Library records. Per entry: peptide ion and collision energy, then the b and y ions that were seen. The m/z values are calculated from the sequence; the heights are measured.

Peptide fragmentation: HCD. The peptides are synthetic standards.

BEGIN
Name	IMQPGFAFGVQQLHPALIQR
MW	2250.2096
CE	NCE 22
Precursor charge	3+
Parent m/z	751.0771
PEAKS
940.021=100% (y17++)
373.190=25% (b3)
789.449=10% (y14++)
753.931=10% (y13++)
245.132=9% (b2)
680.396=8% (y12++)
1004.050=6% (y18++)
697.436=5% (y6)
891.494=4% (y16++)
862.983=3% (y15++)
674.333=2% (b6)
834.494=2% (y7)
602.352=1% (y10++)
1069.570=1% (y19++)
651.886=1% (y11++)
1203.696=1% (y10)
527.265=1% (b5)
947.578=1% (y8)
538.322=1% (y9++)
777.898=1% (b14++)
416.262=1% (y3)
175.119=1% (y1)
470.243=1% (b4)
1075.637=1% (y9)
417.751=1% (y7++)
474.293=1% (y8++)
303.178=1% (y2)
1302.764=1% (y11)
1359.786=1% (y12)
529.346=1% (y4)
1048.528=1% (b10)
600.383=1% (y5)
349.221=1% (y6++)
END

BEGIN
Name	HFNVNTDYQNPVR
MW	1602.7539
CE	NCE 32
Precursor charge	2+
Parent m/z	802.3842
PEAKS
285.135=100% (b2)
1319.634=89% (y11)
1106.522=45% (y9)
776.405=43% (y6)
1466.702=37% (y12)
1205.591=29% (y10)
992.480=17% (y8)
399.178=17% (b3)
371.240=16% (y3)
498.246=16% (b4)
175.119=14% (y1)
891.432=12% (y7)
485.283=9% (y4)
828.363=7% (b7)
612.289=6% (b5)
613.342=5% (y5)
1233.528=3% (b10)
1330.581=3% (b11)
1119.485=2% (b9)
991.427=2% (b8)
713.337=2% (b6)
733.855=1% (y12++)
1429.650=1% (b12)
274.187=1% (y2)
END

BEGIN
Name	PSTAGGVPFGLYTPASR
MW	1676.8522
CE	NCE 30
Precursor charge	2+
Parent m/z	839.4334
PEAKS
1108.579=100% (y10)
570.288=24% (b7)
430.241=12% (y4)
1321.690=12% (y13)
286.140=11% (b3)
471.220=10% (b6)
694.352=10% (y6)
864.457=10% (y8)
357.177=9% (b4)
554.793=8% (y10++)
185.092=7% (b2)
175.119=7% (y1)
531.289=6% (y5)
1264.668=6% (y12)
1011.526=5% (y9)
1207.647=4% (y11)
1493.775=3% (y15)
1392.727=3% (y14)
807.436=3% (y7)
414.198=2% (b5)
814.409=2% (b9)
END

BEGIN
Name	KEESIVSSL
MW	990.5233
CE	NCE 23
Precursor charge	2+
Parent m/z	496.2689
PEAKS
686.372=100% (b6)
219.134=84% (y2)
773.404=61% (b7)
860.436=50% (b8)
306.166=42% (y3)
132.102=40% (y1)
587.304=38% (b5)
343.690=14% (b6++)
405.234=12% (y4)
387.206=5% (b7++)
258.145=2% (b2)
474.219=2% (b4)
605.350=1% (y6)
518.318=1% (y5)
294.155=1% (b5++)
END

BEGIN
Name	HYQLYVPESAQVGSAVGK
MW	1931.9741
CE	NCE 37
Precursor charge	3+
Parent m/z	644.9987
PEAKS
542.272=100% (b4)
705.336=80% (b5)
518.293=80% (y6)
804.404=78% (b6)
204.134=58% (y2)
301.130=53% (b2)
617.362=47% (y7)
429.188=45% (b3)
903.489=29% (y10)
303.203=26% (y3)
1129.585=19% (y12)
565.296=17% (y12++)
745.420=14% (y8)
374.240=14% (y4)
816.457=12% (y9)
461.272=12% (y5)
147.113=12% (y1)
1032.532=11% (y11)
353.171=4% (b5++)
1030.499=4% (b8)
1188.568=2% (b10)
402.706=1% (b6++)
1117.531=1% (b9)
898.465=1% (y17++)
559.269=1% (b9++)
END

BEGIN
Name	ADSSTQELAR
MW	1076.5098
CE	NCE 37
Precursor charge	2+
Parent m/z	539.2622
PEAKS
717.389=100% (y6)
616.341=88% (y5)
891.453=88% (y8)
187.071=82% (b2)
488.283=78% (y4)
804.421=73% (y7)
359.240=47% (y3)
175.119=41% (y1)
246.156=34% (y2)
274.103=16% (b3)
1006.480=15% (y9)
308.674=4% (y5++)
359.198=3% (y6++)
503.744=2% (y9++)
361.135=1% (b4)
590.242=1% (b6)
END

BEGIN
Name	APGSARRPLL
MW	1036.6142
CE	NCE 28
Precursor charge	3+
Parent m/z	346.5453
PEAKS
435.269=100% (y8++)
483.796=87% (y9++)
132.102=9% (y1)
406.759=5% (y7++)
169.097=2% (b2)
END

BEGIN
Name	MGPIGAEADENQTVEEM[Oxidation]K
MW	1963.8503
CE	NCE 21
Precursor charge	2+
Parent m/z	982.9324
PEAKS
888.901=100% (y16++)
1566.659=48% (y14)
552.233=47% (y4)
1309.558=38% (y11)
1438.600=29% (y12)
1238.521=26% (y10)
917.412=23% (y17++)
1413.631=23% (b14)
656.307=22% (b7)
527.265=20% (b6)
1509.637=19% (y13)
752.349=17% (y6)
727.344=16% (b8)
399.206=16% (b4)
842.371=15% (b9)
1123.494=15% (y9)
994.451=14% (y8)
423.191=13% (y3)
294.148=11% (y2)
1542.674=11% (b15)
880.408=11% (y7)
651.302=10% (y5)
286.122=10% (b3)
1213.515=9% (b12)
971.414=9% (b10)
456.228=8% (b5)
1671.717=6% (b16)
1085.457=6% (b11)
1314.563=6% (b13)
147.113=4% (y1)
783.833=3% (y14++)
1679.743=2% (y15)
END

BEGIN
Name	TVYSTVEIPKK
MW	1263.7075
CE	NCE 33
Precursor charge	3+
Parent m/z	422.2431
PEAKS
372.261=100% (y3)
201.123=27% (b2)
147.113=26% (y1)
614.387=21% (y5)
485.345=20% (y4)
901.535=18% (y8)
814.503=16% (y7)
713.456=15% (y6)
275.208=11% (y2)
357.231=4% (y6++)
364.187=4% (b3)
407.755=3% (y7++)
532.803=1% (y9++)
243.176=1% (y4++)
451.271=1% (y8++)
END

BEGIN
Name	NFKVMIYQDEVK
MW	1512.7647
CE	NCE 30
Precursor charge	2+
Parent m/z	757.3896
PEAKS
1025.497=100% (y8)
1124.566=80% (y9)
489.282=51% (b4)
626.834=47% (y10++)
781.373=45% (y6)
894.457=33% (y7)
262.119=29% (b2)
1252.661=22% (y10)
390.214=18% (b3)
246.181=17% (y2)
620.323=16% (b5)
618.309=15% (y5)
147.113=14% (y1)
733.407=12% (b6)
490.251=12% (y4)
700.368=10% (y11++)
375.224=8% (y3)
1268.598=6% (b10)
896.470=4% (b7)
1139.555=4% (b9)
570.281=3% (b9++)
1367.666=2% (b11)
1024.528=2% (b8)
512.768=1% (b8++)
END